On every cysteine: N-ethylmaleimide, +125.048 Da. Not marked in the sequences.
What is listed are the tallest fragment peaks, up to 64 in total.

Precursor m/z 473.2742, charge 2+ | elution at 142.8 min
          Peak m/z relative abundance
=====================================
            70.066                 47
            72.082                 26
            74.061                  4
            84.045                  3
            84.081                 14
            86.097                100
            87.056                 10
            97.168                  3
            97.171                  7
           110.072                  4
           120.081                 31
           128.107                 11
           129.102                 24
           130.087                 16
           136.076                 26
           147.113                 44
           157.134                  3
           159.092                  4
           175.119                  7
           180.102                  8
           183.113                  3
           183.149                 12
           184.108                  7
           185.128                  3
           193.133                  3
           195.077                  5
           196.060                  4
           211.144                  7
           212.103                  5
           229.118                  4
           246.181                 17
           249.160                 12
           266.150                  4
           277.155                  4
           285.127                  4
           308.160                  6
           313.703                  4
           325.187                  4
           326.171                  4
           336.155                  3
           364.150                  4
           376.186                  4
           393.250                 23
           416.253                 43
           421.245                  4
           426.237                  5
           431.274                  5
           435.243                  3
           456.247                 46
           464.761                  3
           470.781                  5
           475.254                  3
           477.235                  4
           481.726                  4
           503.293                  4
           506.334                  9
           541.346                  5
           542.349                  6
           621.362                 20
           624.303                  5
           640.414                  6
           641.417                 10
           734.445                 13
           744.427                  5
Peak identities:
mz,ion
70.07,imm. P
72.08,imm. V
84.08,imm. K-NH3
86.10,imm. L/I
87.06,a1
120.08,imm. F
129.10,y1-H2O
130.09,y1-NH3
147.11,y1
183.15,int PI-CO
184.11,a2
195.08,b2-NH3
211.14,int PI
212.10,b2
229.12,int ID
246.18,y2
308.16,b3-NH3
325.19,b3
326.17,int PID
376.19,int DIF
393.25,y3
416.25,y7++
464.76,precursor-NH3++
475.25,int DIFV
506.33,y4
621.36,y5
734.45,y6
Proposed sequence: NPIDIFVK, probability 0.99
PTMs: none
Elemental formula: C45H72N10O12
Error: +0.8 ppm
Explained intensity: 67%
Cleavages seen: 7 of 7
Stretches of unproven order: none

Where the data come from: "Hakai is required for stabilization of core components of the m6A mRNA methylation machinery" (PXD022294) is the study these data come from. The sample is from Drosophila melanogaster. Conditions of this sample: strain: S2R+; material: cells; genotype: control knockdown (lacZ dsRNA). The proteins had been digested by trypsin. For these measurements the instrument was Q Exactive Plus and fragmentation was done by HCD.